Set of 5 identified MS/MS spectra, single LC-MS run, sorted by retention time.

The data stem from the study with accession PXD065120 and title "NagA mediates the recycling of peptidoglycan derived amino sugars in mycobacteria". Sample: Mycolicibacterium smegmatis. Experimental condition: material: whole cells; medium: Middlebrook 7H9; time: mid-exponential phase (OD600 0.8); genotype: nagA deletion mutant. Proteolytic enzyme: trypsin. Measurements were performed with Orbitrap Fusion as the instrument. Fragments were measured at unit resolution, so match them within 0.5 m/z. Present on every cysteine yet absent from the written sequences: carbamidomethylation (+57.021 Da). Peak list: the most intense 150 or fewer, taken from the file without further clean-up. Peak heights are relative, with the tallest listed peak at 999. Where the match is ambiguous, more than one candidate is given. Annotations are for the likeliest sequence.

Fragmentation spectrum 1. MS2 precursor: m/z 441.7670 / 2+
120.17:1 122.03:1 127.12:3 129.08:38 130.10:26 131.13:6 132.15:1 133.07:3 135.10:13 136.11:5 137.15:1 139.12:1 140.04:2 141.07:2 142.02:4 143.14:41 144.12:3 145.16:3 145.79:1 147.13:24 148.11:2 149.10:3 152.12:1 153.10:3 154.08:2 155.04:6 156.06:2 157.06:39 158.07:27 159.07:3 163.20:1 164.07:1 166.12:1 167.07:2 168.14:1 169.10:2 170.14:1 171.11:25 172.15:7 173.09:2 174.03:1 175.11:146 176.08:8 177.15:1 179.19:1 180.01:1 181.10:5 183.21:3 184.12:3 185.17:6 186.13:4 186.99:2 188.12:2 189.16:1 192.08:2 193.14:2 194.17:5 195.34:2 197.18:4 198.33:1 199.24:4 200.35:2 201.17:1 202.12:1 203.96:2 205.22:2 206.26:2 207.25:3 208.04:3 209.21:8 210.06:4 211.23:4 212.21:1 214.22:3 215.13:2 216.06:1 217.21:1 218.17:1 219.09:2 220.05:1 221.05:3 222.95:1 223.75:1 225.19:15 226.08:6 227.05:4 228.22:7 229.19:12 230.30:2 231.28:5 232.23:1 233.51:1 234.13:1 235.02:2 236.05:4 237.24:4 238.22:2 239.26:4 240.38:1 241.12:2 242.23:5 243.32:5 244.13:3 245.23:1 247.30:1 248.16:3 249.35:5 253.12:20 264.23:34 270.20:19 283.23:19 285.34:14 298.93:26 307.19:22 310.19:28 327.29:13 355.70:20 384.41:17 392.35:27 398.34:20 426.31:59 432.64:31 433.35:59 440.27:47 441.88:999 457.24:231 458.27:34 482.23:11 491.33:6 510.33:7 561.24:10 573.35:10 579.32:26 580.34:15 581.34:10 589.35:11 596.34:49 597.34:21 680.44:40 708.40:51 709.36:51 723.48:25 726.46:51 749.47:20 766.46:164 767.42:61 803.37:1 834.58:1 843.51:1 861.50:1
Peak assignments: 175.11 y(1), 457.24 y(4), 229.19 y(4)^2, 307.19 y(5)^2, 726.46 y(6), 392.35 y(7)^2, 157.06 b(2), 270.20 b(3), 426.31 b(4), 580.34 b(6), 708.40 b(7), 596.34 y(5)-NH3, 766.46 y(7)-NH3, 129.08 a(2), 242.23 a(3), 680.44 a(7), 432.64 p-H2O^2, 458.27 y(4) iso1, 597.34 y(5)-NH3 iso1, 767.42 y(7)-NH3 iso1
Peptide matches:
1. VGLRPGQR, 99%

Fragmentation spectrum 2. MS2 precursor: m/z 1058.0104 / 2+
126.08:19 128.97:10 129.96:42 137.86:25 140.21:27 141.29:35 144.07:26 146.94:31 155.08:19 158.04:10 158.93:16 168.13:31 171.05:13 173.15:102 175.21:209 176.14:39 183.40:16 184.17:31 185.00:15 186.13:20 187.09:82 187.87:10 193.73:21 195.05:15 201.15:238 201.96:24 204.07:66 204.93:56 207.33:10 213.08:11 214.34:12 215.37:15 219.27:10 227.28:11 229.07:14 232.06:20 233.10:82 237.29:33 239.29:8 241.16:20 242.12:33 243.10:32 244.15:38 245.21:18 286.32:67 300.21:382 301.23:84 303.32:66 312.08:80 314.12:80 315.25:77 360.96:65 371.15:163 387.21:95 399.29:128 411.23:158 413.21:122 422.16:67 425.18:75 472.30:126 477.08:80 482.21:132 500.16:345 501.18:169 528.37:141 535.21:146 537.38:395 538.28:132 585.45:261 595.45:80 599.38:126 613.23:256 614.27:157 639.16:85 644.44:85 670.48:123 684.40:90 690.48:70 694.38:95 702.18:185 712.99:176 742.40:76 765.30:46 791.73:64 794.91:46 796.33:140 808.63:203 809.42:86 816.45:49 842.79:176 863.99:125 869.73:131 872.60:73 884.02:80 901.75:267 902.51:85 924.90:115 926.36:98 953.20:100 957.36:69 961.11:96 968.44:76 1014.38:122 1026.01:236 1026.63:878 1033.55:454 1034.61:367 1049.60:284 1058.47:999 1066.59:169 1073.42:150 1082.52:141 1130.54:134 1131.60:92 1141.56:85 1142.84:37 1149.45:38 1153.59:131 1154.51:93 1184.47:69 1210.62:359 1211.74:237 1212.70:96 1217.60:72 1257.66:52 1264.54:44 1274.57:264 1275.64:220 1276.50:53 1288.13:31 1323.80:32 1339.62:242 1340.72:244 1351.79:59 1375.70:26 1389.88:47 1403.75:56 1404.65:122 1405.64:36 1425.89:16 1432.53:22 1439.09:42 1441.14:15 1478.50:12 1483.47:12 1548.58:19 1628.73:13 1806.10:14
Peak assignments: 175.21 y(1), 303.32 y(2), 537.38 y(4), 684.40 y(5), 872.60 y(7), 1073.42 y(10), 1130.54 y(11), 1217.60 y(12), 1274.57 y(13), 808.63 y(16)^2, 901.75 y(18)^2, 201.15 b(2), 314.12 b(3), 371.15 b(4), 500.16 b(5), 613.23 b(6), 422.16 y(3)-H2O, 1257.66 y(13)-NH3, 482.21 b(5)-H2O, 595.45 b(6)-H2O, 694.38 b(7)-H2O, 173.15 a(2), 472.30 a(5), 585.45 a(6), 538.28 y(4) iso1, 1131.60 y(11) iso1, 1275.64 y(13) iso1
Peptide matches:
1. AEIGELVEGSGGGSSTM[Oxidation]PHKR, 99%

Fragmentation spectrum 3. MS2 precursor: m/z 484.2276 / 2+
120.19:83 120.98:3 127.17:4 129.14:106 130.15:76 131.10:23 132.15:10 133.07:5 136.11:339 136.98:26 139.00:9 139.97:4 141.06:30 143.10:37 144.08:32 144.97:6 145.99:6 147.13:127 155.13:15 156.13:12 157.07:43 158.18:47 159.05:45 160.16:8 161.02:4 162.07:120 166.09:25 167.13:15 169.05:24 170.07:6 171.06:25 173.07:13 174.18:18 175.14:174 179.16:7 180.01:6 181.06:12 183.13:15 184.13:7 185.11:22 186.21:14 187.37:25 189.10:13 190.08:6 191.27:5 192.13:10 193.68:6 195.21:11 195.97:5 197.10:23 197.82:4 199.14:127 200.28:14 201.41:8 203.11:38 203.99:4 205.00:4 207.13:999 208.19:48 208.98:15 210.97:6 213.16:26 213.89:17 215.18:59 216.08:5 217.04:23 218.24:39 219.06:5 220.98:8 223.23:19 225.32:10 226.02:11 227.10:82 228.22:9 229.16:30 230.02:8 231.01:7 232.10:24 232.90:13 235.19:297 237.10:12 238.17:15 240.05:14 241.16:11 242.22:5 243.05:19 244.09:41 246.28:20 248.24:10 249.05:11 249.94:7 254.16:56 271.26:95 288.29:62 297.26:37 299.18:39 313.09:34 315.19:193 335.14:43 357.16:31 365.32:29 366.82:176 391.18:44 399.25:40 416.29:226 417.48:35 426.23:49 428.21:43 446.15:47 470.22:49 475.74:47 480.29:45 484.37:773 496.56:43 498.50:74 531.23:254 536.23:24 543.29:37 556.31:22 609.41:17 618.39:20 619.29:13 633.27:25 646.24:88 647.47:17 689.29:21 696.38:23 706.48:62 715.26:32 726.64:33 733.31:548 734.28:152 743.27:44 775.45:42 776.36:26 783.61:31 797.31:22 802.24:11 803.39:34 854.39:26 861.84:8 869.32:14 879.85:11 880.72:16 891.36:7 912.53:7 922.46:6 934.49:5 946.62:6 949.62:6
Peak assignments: 175.14 y(1), 288.29 y(2), 416.29 y(3), 531.23 y(4), 646.24 y(5), 733.31 y(6), 235.19 b(2), 271.26 y(2)-NH3, 399.25 y(3)-NH3, 217.04 b(2)-H2O, 207.13 a(2), 120.19 imm(F), 417.48 y(3) iso1, 734.28 y(6) iso1
Peptide matches:
1. SFSDDQLR, 99%

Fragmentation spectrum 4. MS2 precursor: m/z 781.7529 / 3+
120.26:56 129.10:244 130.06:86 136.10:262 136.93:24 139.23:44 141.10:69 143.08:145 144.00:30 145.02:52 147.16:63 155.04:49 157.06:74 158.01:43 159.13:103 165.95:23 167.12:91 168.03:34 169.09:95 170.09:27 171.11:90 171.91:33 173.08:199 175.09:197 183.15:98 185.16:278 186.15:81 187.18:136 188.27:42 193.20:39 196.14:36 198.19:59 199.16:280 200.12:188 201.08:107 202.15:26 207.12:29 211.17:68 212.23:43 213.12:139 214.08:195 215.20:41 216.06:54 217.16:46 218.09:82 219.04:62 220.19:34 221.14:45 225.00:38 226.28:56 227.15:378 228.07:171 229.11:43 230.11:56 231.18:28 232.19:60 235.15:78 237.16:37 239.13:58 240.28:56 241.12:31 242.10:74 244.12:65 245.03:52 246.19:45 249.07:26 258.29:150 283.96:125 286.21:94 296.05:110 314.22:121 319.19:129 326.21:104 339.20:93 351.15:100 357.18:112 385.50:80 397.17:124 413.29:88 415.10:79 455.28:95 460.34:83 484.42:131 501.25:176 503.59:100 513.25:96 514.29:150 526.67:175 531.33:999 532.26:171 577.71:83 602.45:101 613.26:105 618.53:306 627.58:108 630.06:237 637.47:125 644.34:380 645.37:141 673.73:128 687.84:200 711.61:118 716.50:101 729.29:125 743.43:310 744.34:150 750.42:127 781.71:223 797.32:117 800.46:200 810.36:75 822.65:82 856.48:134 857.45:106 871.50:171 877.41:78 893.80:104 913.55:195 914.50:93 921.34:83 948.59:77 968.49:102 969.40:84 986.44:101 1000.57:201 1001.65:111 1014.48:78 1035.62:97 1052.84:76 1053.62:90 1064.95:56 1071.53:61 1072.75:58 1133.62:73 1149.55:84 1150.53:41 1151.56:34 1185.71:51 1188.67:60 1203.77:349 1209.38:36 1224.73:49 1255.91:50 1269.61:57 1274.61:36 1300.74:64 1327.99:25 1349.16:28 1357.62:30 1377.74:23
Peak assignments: 147.16 y(1), 218.09 y(2), 159.13 y(3)^2, 501.25 y(5), 729.29 y(7), 800.46 y(8), 871.50 y(9), 986.44 y(10), 1149.55 y(11), 743.43 y(21)^3, 244.12 b(2), 173.08 b(3)^2, 286.21 b(5)^2, 856.48 b(8), 1357.62 b(12), 129.10 y(1)-H2O, 613.26 y(6)-NH3, 968.49 y(10)-H2O, 227.15 b(2)-NH3, 216.06 a(2), 136.10 imm(Y), 1150.53 y(11) iso1
Peptide matches:
1. DKTLLVEGPIQYDAAVEPSVAK, 99%

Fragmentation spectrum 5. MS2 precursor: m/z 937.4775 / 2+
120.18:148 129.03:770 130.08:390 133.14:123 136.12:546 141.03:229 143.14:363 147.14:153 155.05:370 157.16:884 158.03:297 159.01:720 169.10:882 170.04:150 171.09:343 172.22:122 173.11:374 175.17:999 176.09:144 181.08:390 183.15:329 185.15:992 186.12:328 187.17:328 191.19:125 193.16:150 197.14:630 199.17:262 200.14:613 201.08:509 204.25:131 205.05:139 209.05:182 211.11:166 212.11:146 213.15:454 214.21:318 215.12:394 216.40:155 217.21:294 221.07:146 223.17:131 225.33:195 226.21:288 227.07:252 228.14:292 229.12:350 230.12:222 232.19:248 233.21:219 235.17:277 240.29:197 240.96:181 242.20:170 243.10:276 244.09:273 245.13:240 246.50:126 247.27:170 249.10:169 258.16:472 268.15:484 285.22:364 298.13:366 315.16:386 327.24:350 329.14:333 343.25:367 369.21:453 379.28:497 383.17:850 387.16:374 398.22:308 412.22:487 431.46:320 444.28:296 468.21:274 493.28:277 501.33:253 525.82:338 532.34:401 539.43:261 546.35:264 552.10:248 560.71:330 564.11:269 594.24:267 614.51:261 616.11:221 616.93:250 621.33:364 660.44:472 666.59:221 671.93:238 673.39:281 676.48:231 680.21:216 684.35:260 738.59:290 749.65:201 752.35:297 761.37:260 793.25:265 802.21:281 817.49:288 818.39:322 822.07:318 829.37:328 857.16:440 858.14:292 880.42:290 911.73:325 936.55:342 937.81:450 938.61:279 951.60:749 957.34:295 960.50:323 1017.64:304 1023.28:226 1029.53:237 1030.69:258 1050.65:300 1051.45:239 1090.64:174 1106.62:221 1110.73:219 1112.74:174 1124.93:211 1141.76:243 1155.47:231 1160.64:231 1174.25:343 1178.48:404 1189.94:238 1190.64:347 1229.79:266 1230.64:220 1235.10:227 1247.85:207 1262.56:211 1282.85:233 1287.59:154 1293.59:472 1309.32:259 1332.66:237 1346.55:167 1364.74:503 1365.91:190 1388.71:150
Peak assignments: 175.17 y(1), 621.33 y(5), 752.35 y(6), 880.42 y(7), 951.60 y(8), 1050.65 y(9), 525.82 y(9)^2, 1178.48 y(10), 1293.59 y(11), 1364.74 y(12), 185.15 b(2), 546.35 y(4)-H2O, 1160.64 y(10)-H2O, 157.16 a(2) or y(1)-H2O, 120.18 imm(F), 1365.91 y(12) iso1
Peptide matches:
1. ALEPVADQVAQMGEFLR, 99%